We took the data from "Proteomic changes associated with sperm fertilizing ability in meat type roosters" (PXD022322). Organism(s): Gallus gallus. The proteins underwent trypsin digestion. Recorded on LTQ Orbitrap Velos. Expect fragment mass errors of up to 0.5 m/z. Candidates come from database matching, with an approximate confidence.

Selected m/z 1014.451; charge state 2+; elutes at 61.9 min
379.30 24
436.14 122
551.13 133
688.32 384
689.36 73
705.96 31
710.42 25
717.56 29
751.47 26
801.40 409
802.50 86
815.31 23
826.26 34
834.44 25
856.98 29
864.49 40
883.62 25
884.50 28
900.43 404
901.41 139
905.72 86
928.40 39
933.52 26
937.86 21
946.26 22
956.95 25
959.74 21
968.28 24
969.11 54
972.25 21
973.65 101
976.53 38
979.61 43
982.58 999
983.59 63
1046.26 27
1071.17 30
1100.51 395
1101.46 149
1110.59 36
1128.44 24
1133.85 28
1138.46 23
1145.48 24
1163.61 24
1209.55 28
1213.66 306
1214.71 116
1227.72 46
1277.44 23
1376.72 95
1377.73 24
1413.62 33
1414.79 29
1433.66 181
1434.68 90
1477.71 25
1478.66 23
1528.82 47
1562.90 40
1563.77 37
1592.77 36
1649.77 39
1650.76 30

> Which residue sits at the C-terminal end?
That is arginine (R).

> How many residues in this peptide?
The peptide has 17 residues.

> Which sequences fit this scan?
* M[Oxidation]AC[Carbamidomethyl]SEGYLSIVIHDTC[Carbamidomethyl]R (confidence 99%)

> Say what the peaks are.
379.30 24 b3
436.14 122 y3
551.13 133 y4
688.32 384 y5
689.36 73 y5 isotope
705.96 31 ?
710.42 25 ?
717.56 29 y12^2+
751.47 26 ?
801.40 409 y6
802.50 86 y6 isotope
815.31 23 b7
826.26 34 ?
834.44 25 ?
856.98 29 ?
864.49 40 ?
883.62 25 ?
884.50 28 ?
900.43 404 y7
901.41 139 y7 isotope
905.72 86 y15^2+
928.40 39 b8
933.52 26 ?
937.86 21 ?
946.26 22 ?
956.95 25 ?
959.74 21 ?
968.28 24 ?
969.11 54 ?
972.25 21 ?
973.65 101 ?
976.53 38 ?
979.61 43 ?
982.58 999 ?
983.59 63 ?
1046.26 27 ?
1071.17 30 ?
1100.51 395 y9
1101.46 149 y9 isotope
1110.59 36 b10-H2O
1128.44 24 b10
1133.85 28 ?
1138.46 23 ?
1145.48 24 ?
1163.61 24 ?
1209.55 28 b11-H2O
1213.66 306 y10
1214.71 116 y10 isotope
1227.72 46 b11
1277.44 23 ?
1376.72 95 y11
1377.73 24 y11 isotope
1413.62 33 ?
1414.79 29 ?
1433.66 181 y12
1434.68 90 y12 isotope
1477.71 25 b13
1478.66 23 b13 isotope
1528.82 47 ?
1562.90 40 y13
1563.77 37 y13 isotope
1592.77 36 b14
1649.77 39 y14
1650.76 30 y14 isotope

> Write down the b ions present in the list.
b3, b7, b8, b10, b11, b13 and b14.

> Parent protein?
Albumin (ALB, P19121), residues 474 to 490.

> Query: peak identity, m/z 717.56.
m/z 717.56: y12^2+, the last 12 residues (GYLSIVIHDTCR), charge 2+.

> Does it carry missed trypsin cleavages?
Missed sites: 0.